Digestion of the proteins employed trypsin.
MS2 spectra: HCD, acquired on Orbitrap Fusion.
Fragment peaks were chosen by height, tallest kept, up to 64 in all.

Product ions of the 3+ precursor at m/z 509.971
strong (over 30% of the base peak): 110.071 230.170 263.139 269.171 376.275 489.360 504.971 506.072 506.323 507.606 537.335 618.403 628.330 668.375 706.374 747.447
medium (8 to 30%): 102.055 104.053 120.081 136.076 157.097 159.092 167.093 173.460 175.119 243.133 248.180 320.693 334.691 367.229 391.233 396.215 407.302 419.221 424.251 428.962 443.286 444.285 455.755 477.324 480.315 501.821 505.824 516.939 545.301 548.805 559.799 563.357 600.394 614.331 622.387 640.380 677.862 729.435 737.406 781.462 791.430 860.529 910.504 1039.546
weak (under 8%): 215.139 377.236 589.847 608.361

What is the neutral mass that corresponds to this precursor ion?
Take the m/z, subtract 1.00728, multiply what remains by 3, and you get 1526.891 Da.

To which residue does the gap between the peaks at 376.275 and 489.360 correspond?
A gap of 113.085 fits leucine or isoleucine (L/I), residue mass 113.084.

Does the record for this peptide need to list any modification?
Yes: a TMT 6/10/11-plex tag on the N-terminus and a TMT 6/10/11-plex tag on K9.

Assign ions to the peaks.
376.275 y1 +K[TMT6plex]
489.360 y2 +L
618.403 y3 +E
747.447 y4 +E
860.529 y5 +L
367.229 b1 +[TMT6plex]-H
480.315 b2 +L
537.335 b3 +G
269.171 b3++
668.375 b4 +M
334.691 b4++
781.462 b5 +L
391.233 b5++
910.504 b6 +E
455.755 b6++
1039.546 b7 +E
600.394 y3-H2O
729.435 y4-H2O
640.380 a4
215.139 internal LE-CO
243.133 internal LE
102.055 imm E
104.053 imm M
110.071 imm H
230.170 cleaved tag

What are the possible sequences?
#1 [TMT6plex]-HLGMLEELK[TMT6plex] (firm)